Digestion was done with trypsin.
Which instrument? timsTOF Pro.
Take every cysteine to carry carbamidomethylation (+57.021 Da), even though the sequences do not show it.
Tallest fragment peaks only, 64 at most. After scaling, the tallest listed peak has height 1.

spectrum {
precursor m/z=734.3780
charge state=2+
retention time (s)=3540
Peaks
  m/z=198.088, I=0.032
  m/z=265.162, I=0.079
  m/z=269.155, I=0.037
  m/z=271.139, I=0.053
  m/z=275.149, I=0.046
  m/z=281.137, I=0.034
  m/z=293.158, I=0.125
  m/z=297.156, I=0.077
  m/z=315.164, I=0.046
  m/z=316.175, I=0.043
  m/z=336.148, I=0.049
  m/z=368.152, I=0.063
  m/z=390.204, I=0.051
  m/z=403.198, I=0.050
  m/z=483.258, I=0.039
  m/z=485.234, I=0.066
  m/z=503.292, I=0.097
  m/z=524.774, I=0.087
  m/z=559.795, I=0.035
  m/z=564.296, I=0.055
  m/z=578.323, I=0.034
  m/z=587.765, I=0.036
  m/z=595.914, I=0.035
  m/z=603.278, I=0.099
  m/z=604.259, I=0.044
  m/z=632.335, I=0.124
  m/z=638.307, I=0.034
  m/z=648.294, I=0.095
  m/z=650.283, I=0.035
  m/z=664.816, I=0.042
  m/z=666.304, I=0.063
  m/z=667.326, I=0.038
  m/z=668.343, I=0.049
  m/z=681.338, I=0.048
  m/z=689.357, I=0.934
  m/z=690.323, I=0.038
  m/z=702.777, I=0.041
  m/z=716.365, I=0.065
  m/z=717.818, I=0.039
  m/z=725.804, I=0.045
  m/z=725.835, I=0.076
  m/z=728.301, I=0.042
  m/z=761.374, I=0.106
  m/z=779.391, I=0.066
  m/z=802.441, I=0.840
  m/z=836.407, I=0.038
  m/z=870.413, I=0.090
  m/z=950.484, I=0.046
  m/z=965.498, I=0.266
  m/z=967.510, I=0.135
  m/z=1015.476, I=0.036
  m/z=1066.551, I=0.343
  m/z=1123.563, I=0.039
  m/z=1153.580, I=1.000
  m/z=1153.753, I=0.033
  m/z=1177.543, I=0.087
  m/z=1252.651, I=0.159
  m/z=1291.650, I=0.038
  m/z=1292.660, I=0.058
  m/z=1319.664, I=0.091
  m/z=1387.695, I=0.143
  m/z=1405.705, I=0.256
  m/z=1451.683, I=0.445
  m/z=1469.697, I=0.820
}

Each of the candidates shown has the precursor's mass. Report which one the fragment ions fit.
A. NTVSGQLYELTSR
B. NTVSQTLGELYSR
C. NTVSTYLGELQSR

C
Matched ions (b and y): 4 for A, 4 for B and 14 for C.

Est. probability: 99%
Interpreted peaks:
198.09 → b2-H2O
297.16 → b3-H2O
315.16 → b3
390.20 → y3
483.26 → y8 2+
485.23 → b5-H2O
503.29 → y4
524.77 → y9-H2O 2+
632.34 → y5
648.29 → b6-H2O
666.30 → b6
668.34 → y12-H2O 2+
689.36 → y6
761.37 → b7-H2O
779.39 → b7
802.44 → y7
836.41 → b8
965.50 → y8
1066.55 → y9
1153.58 → y10
1252.65 → y11